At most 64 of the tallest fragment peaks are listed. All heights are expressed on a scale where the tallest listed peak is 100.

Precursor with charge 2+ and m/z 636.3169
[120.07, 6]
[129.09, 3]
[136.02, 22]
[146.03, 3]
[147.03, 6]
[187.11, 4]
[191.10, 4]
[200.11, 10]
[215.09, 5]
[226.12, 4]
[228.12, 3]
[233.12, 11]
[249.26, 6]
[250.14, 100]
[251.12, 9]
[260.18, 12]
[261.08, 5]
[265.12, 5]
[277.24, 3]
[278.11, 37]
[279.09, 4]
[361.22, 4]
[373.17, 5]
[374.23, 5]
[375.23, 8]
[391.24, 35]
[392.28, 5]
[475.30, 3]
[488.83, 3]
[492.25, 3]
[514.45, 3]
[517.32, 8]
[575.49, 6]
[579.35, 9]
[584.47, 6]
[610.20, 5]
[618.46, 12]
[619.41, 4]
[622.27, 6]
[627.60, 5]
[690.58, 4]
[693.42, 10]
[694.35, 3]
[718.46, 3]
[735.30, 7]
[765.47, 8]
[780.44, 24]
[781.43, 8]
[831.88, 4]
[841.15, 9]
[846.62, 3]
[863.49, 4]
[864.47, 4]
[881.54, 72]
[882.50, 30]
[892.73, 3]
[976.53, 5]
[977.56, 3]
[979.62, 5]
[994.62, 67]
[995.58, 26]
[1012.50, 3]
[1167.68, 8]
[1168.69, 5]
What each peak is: 120.07 [immonium F], 129.09 [y1-H2O], 136.02 [immonium Y], 147.03 [y1], 250.14 [a2], 260.18 [b2-H2O or y2], 278.11 [b2], 373.17 [b3-H2O], 375.23 [y3], 391.24 [b3], 392.28 [b3+i], 475.30 [b4-NH3], 492.25 [b4], 579.35 [y5 or b5], 693.42 [y6], 694.35 [y6+i], 780.44 [y7], 781.43 [y7+i], 863.49 [y8-H2O], 864.47 [y8-NH3], 881.54 [y8], 882.50 [y8+i], 976.53 [y9-H2O], 994.62 [y9], 995.58 [y9+i], 1012.50 [b9]
Sequence: NYLTSNGFDLK
Est. probability: 99%
Other possibilities: none in contention
Modifications: none; Formula: C57H86N14O19; Precursor mass error: -0.1 ppm; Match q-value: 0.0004

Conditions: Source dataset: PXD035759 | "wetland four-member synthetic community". Sample details: organism: Ruminiclostridium cellulolyticum + Desulfovibrio vulgaris + Methanospirillum hungatei + Methanosaeta concilii; strain: H10 + Hildenborough + JF-1 + GP6; material: cells (quad-culture cell pellet); medium: modified VM medium with 10 g/L cellulose. Digest: trypsin. Instrument = LTQ Orbitrap Elite; fragmentation = HCD. Fragment masses are of low resolution, good to about 0.5 m/z.